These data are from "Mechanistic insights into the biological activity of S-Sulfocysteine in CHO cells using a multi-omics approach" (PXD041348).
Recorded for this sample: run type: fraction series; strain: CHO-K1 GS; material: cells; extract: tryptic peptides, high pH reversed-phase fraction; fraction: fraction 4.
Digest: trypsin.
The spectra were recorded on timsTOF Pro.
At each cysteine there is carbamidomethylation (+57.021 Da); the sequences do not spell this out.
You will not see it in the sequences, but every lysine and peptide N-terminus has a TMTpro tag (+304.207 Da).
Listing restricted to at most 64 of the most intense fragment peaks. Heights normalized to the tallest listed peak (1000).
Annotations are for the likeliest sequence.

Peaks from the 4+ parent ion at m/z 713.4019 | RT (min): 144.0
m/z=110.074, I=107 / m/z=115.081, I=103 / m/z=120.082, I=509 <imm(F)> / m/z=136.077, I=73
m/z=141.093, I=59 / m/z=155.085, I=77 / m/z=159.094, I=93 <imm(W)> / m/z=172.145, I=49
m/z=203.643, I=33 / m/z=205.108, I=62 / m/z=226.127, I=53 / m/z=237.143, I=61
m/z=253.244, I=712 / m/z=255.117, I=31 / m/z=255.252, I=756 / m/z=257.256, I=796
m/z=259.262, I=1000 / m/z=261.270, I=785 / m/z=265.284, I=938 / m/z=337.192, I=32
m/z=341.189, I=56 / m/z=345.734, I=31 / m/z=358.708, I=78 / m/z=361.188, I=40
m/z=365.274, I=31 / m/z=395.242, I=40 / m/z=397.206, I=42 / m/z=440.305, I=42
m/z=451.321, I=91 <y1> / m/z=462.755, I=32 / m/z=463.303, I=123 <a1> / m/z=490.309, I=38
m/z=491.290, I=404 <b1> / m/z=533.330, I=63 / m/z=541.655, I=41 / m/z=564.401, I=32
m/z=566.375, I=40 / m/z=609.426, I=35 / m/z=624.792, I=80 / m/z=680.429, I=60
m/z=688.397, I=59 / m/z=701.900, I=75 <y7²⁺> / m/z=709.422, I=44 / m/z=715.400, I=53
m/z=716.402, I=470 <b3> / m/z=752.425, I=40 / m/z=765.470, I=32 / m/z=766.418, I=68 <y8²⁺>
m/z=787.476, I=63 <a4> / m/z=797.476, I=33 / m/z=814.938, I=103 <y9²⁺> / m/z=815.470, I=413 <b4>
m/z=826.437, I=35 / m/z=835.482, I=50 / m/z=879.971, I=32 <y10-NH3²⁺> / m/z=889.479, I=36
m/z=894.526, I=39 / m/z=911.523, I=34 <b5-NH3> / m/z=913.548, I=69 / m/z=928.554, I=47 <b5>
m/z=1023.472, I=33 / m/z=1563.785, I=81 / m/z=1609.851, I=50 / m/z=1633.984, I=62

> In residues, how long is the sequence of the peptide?
The peptide is 16 residues long.

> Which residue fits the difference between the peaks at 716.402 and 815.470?
It works out to 99.068, which fits valine (V) (residue mass 99.068).

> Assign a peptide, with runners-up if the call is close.
WPQVLFFPEGTCSNKK (confidence 99%)